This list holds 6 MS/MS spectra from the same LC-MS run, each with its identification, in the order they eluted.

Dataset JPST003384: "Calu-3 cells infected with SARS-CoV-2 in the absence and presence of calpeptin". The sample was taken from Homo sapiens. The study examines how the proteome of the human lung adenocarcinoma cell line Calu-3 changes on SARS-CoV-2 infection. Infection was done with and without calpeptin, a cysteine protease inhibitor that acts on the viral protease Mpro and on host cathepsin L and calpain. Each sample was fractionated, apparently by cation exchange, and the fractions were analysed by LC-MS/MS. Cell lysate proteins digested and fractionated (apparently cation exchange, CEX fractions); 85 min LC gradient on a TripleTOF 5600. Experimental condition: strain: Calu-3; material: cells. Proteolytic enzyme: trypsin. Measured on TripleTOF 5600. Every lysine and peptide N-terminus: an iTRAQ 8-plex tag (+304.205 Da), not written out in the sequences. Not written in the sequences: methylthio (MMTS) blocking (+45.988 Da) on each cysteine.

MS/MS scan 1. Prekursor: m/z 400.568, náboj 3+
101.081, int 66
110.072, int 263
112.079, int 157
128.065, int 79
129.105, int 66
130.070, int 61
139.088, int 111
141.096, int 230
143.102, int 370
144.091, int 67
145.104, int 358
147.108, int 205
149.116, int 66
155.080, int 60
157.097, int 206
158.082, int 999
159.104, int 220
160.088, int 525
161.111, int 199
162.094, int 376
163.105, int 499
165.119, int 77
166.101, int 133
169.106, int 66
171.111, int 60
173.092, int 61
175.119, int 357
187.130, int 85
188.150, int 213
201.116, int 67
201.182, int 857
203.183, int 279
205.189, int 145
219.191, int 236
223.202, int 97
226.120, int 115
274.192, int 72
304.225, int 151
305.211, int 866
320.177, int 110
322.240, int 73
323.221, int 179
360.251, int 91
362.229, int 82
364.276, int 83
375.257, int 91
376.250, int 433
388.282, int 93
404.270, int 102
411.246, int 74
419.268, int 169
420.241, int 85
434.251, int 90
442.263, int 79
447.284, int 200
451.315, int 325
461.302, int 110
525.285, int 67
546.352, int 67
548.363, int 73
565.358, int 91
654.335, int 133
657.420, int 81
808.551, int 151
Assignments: 110.07 -> imm H, 175.12 -> y1, 274.19 -> y2, 305.21 -> intact tag, 376.25 -> b1, 411.25 -> y3, 447.28 -> b2, 525.29 -> y4, 546.35 -> b3, 654.34 -> y5
Shortlist:
- AAVENHVR | strong, 90%

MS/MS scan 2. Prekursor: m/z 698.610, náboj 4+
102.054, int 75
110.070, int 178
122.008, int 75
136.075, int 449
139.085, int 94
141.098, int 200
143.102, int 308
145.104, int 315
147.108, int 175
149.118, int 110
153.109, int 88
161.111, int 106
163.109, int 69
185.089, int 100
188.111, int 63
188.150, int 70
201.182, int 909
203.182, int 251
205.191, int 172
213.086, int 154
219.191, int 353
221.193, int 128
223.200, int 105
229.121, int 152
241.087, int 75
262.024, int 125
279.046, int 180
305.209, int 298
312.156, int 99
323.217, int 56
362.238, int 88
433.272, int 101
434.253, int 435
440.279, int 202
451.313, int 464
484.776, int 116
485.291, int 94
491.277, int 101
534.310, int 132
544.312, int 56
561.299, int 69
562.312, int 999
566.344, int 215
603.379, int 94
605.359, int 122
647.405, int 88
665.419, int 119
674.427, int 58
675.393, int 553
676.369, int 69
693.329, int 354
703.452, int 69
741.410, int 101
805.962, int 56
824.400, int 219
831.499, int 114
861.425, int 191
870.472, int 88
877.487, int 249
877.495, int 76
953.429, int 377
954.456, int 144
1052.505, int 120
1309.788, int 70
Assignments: 102.05 -> imm E, 305.21 -> intact tag, 312.16 -> internal PDV, 434.25 -> b1, 451.31 -> y1, 534.31 -> a2, 544.31 -> b2-H2O, 562.31 -> b2, 566.34 -> y2, 647.41 -> a3, 665.42 -> y3, 675.39 -> b3, 741.41 -> y8^2+, 824.40 -> b4, 870.47 -> y10^2+, 877.50 -> y5, 953.43 -> b5, 1052.51 -> b6, 1309.79 -> y6
Shortlist:
- EQICEVEEGDKPDVDK | very strong, 99%

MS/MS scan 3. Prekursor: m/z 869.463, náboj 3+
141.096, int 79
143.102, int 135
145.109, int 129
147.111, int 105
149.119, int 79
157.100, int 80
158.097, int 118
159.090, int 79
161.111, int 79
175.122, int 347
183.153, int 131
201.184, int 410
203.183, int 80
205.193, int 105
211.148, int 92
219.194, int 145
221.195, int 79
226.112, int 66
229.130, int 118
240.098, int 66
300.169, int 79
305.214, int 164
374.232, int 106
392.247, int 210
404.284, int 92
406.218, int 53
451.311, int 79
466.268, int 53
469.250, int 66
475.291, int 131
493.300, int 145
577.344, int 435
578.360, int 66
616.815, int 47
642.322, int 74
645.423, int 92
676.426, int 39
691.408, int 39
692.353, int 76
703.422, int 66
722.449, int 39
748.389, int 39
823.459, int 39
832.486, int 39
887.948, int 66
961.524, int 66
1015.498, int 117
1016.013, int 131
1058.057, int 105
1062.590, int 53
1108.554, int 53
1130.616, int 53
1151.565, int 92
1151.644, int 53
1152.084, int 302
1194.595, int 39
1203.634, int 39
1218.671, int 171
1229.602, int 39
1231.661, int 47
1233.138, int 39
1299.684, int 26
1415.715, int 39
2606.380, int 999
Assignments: 158.10 -> y1-NH3, 175.12 -> y1, 229.13 -> y2-NH3, 300.17 -> y3-NH3, 305.21 -> intact tag, 392.25 -> b1, 475.29 -> b2-H2O, 493.30 -> b2, 577.34 -> y5, 703.42 -> b4, 823.46 -> y14^2+, 832.49 -> b5, 887.95 -> y15^2+, 961.52 -> b6, 1218.67 -> y10, 1415.72 -> y12-NH3
Shortlist:
- STPLEENVVDREQIDFLAAR | strong, 90%

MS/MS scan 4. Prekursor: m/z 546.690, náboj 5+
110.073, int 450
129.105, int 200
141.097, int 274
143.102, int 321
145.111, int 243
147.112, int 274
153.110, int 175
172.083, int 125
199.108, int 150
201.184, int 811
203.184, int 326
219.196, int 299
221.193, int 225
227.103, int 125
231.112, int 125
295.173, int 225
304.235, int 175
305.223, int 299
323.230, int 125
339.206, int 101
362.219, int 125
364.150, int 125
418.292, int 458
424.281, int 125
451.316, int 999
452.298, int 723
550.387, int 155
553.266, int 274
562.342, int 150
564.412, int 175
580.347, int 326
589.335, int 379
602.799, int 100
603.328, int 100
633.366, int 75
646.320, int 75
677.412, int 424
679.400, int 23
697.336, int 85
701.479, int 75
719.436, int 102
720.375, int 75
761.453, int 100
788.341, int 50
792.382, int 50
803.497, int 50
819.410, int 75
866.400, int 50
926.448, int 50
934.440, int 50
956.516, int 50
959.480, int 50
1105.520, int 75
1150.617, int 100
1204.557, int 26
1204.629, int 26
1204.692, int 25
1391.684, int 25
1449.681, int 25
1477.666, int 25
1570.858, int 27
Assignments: 110.07 -> imm H, 295.17 -> b2^2+, 339.21 -> y3^2+, 364.15 -> internal FTD, 424.28 -> a1, 451.32 -> y1, 553.27 -> b7^2+, 562.34 -> y2-H2O, 580.35 -> y2, 589.34 -> b2, 602.80 -> b8^2+, 646.32 -> b9^2+, 677.41 -> y3, 720.38 -> b3, 1105.52 -> b7, 1204.63 -> b8, 1477.67 -> b11
Shortlist:
- FHMVDGNVSGEFTDLVPEK | strong, 90%

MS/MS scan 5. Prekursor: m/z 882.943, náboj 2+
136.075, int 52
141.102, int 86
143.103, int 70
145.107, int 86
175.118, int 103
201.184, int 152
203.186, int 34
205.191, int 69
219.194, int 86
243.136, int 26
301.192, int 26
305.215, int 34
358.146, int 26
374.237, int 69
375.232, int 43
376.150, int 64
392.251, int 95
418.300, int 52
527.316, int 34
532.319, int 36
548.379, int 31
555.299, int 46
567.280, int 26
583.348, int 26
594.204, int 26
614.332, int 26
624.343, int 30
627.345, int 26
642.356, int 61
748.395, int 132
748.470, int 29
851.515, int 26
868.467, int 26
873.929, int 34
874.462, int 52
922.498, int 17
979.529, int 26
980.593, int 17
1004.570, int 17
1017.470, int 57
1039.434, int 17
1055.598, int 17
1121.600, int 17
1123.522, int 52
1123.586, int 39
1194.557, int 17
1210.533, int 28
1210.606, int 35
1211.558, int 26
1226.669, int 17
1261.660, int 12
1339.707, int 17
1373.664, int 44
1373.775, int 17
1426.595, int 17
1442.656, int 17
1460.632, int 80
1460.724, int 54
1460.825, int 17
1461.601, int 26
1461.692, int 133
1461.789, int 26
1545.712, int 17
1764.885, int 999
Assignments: 136.08 -> imm Y, 175.12 -> y1, 375.23 -> y3, 392.25 -> b1, 527.32 -> a2, 555.30 -> b2, 614.33 -> a3, 748.40 -> y6, 873.93 -> precursor-H2O^2+, 1017.47 -> b6, 1123.52 -> y9, 1373.66 -> y11
Shortlist:
- SYSPYDMLESIR | strong, 90%

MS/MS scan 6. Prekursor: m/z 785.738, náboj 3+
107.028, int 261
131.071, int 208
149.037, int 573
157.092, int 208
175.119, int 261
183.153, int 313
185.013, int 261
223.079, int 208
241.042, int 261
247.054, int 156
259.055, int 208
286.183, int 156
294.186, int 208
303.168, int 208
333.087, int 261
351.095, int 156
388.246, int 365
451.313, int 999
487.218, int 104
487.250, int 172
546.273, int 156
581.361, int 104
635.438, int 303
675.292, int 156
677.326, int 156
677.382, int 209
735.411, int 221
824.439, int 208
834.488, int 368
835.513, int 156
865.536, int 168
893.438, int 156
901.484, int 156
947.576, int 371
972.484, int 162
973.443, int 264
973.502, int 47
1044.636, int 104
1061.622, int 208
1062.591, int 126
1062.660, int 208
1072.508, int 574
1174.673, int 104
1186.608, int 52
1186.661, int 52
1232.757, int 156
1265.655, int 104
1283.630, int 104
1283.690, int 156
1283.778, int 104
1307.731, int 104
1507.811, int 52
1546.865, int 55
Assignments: 175.12 -> y1, 546.27 -> y4, 675.29 -> y5, 677.38 -> b4, 824.44 -> b5, 901.48 -> y7, 973.44 -> b6, 1072.51 -> b7, 1186.66 -> y10, 1283.69 -> y11
Shortlist:
- DSGLFCVPLTALLEQDQR | very strong, 99%